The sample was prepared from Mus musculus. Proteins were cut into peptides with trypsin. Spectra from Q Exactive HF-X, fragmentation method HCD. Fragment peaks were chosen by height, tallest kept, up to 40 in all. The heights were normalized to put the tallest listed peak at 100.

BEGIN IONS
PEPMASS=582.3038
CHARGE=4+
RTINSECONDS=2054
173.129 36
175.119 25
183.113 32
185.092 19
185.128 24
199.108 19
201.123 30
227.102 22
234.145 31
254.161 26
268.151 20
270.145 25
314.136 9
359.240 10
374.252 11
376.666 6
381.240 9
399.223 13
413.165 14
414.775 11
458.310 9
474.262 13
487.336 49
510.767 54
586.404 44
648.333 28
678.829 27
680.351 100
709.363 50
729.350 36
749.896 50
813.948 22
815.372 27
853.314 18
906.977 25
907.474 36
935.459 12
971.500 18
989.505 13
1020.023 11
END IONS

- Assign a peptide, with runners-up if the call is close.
  * LSSPEADKGPEEEENKVLARK 99%

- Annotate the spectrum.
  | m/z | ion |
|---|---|
| 173.129 | a2 |
| 183.113 | b2-H2O |
| 185.092 | int. SP |
| 185.128 | int. LA |
| 199.108 | int. PE-CO |
| 201.123 | b2 |
| 227.102 | int. PE |
| 270.145 | b3-H2O |
| 314.136 | int. SPE |
| 374.252 | y3 |
| 413.165 | int. PEAD |
| 414.775 | y7 2+ |
| 487.336 | y4 |
| 586.404 | y5 |
| 680.351 | y18 3+ |
| 709.363 | y19 3+ |
| 749.896 | y13 2+ |
| 813.948 | y14 2+ |
| 906.977 | y16 2+ |
| 907.474 | y16 2+ isotope |
| 971.500 | y17 2+ |
| 1020.023 | y18 2+ |

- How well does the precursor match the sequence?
  m/z calculated: 582.3026. Resulting error: +2.1 ppm.

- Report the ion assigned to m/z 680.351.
  The peak at m/z 680.351 comes from y18 3+, that is, the last 18 residues (PEADKGPEEEENKVLARK), charge 3+.

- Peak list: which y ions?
  y3, y4, y5, y7, y13, y14, y16, y17, y18 and y19.